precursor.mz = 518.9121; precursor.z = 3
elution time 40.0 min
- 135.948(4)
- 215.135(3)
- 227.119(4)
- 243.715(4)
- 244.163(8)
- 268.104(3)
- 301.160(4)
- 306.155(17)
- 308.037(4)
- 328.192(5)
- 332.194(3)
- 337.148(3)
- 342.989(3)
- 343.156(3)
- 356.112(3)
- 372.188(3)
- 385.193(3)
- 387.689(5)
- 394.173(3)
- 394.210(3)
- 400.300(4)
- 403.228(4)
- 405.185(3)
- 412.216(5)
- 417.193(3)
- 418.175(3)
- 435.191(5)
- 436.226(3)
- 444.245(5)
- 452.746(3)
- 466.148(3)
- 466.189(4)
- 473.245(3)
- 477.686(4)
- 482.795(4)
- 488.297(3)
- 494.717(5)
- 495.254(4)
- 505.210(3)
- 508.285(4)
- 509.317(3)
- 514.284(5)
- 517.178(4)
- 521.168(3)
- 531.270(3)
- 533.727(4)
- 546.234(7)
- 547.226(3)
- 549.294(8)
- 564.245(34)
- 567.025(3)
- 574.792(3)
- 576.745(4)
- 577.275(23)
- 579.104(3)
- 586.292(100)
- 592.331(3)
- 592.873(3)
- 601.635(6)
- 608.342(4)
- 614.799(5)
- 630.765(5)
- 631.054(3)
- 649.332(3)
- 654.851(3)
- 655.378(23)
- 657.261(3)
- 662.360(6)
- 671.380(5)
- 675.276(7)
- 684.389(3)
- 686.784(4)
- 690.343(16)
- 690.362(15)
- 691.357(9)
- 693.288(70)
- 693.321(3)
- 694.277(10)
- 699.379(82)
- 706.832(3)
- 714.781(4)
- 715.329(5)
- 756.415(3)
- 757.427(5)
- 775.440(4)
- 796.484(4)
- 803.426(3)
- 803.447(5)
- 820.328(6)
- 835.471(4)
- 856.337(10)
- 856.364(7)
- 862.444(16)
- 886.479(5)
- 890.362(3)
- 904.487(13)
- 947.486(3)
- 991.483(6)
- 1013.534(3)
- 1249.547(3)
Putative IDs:
1. (+57.02)-SRLGDLYEEEMR [fair, 65%]
Interpreted peaks:
ion	m/z
b2	301.160
y2	306.155
y3-H2O	417.193
y3-NH3	418.175
y8-H2O++	533.727
y4-H2O	546.234
y4-NH3	547.226
y4	564.245
b5	586.292
a6	671.380
y5-H2O	675.276
y5	693.288
b6	699.379
y6	856.364
b7	862.444
b8	991.483
b10	1249.547

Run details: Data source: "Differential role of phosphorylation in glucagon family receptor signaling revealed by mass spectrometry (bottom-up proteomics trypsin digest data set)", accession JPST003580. The sample was sourced from Homo sapiens. Recorded for this sample: strain: FreeStyle 293-F; material: cells; treatment: vehicle (DMSO); time: 10 min. For digestion, trypsin was used.